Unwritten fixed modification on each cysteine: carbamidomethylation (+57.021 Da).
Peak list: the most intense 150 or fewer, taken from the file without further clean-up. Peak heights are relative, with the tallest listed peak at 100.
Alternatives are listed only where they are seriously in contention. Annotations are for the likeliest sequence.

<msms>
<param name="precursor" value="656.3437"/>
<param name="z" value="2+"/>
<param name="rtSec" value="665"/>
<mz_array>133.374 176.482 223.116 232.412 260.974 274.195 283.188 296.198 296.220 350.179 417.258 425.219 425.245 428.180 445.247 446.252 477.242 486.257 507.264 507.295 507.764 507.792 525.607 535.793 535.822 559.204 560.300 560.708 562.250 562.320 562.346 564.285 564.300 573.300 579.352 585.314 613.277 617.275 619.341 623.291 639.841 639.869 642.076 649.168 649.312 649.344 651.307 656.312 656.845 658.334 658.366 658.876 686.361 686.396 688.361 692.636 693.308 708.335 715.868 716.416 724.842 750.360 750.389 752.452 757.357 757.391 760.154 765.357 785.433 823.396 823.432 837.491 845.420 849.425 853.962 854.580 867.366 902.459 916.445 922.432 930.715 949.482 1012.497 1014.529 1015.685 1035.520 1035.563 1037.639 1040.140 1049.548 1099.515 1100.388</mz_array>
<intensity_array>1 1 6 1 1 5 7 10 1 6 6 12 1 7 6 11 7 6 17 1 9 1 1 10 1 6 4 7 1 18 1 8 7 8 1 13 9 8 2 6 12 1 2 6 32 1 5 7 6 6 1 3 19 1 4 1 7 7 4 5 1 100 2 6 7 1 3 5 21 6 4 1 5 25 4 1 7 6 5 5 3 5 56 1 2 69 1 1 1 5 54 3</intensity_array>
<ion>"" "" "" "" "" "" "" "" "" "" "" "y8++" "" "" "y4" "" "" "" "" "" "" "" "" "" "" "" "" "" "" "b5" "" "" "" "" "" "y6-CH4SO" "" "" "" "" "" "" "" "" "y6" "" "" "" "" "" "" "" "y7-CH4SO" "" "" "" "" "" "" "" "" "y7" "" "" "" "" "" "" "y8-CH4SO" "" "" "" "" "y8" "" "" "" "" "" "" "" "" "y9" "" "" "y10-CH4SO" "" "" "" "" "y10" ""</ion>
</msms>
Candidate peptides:
1) LVSYVTGM[Oxidation]GNVR (confidence 0.99)
Molecular formula: C56H94N16O18S
Calculated mass: 1310.6653 Da
Precursor mass error: +5.8 ppm
Intensity explained: 55%
Bonds covered: 6 of 11

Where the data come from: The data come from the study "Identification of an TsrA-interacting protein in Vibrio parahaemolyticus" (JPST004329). The study asks how the small protein TsrA represses the type III secretion system 2 regulator VtrB in Vibrio parahaemolyticus. His-tagged TsrA on Ni-NTA beads was incubated with bacterial lysate, and a co-purifying band of about 17 kDa was cut from an SDS-PAGE gel and identified by LC-MS/MS. Sample conditions: organism: Vibrio parahaemolyticus; strain: RIMD2210633. Digestion of the proteins employed trypsin.